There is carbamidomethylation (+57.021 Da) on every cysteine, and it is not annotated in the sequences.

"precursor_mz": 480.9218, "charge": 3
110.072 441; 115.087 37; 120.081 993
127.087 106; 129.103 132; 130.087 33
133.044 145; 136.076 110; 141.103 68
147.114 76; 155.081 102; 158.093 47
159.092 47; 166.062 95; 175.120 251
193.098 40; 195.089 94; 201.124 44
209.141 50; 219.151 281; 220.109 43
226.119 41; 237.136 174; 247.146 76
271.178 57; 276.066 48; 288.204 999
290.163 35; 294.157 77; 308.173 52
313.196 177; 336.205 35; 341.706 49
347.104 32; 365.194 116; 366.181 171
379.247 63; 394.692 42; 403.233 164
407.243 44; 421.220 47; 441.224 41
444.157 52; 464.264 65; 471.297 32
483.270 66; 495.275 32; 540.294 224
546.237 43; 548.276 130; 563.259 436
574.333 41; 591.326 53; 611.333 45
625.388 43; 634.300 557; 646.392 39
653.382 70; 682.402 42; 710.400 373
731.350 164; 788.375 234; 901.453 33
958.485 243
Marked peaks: 175.120 = y1 +R | 288.204 = y2 +L | 403.233 = y3 +D | 563.259 = y4 +C | 634.300 = y5 +A | 731.350 = y6 +P | 366.181 = y6++ | 788.375 = y7 +G | 394.692 = y7++ | 901.453 = y8 +I | 958.485 = y9 +G | 548.276 = y10++ +H | 247.146 = b2 +FV | 483.270 = b4 +VH | 540.294 = b5 +G | 653.382 = b6 +I | 710.400 = b7 +G | 158.093 = y1-NH3 | 271.178 = y2-NH3 | 546.237 = y4-NH3 | 219.151 = a2 | 625.388 = a6 | 682.402 = a7 | 127.087 = int GP-CO | 155.081 = int GP | 195.089 = int HG | 209.141 = int VH-CO | 226.119 = int GPA | 237.136 = int VH | 276.066 = int CD | 294.157 = int VHG | 308.173 = int HGI | 336.205 = int VVH | 347.104 = int ACD | 365.194 = int HGIG | 407.243 = int VHGI | 444.157 = int PACD | 110.072 = Imm-H | 120.081 = Imm-F | 133.044 = Imm-C(cam)
Call: FVVHGIGPACDLR
Estimated probability: 99%
Next best: none close
Mods: only the fixed ones
Calculated monoisotopic mass: 1439.7344 Da
Mass error: +6.4 ppm
Matched intensity: 84%
Protein's organism: Homo sapiens
Peptide ends: one end was not made by the enzyme

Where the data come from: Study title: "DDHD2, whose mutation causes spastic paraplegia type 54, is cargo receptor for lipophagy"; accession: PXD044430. The biological source of the sample is Homo sapiens. The study sought to define the protein interaction partners of DDHD2, whose mutation causes spastic paraplegia type 54. FLAG-tagged DDHD2 was transiently expressed in 293T cells treated with oleic acid, immunoprecipitated with anti-FLAG beads, and the co-purified proteins were identified by mass spectrometry. Experimental condition: strain: 293T; material: cell lysate; genotype: FLAG-DDHD2 overexpression; treatment: oleic acid; extract: anti-FLAG immunoprecipitation. The proteins underwent trypsin digestion. Instrument: Orbitrap Fusion Lumos (fragmentation by HCD).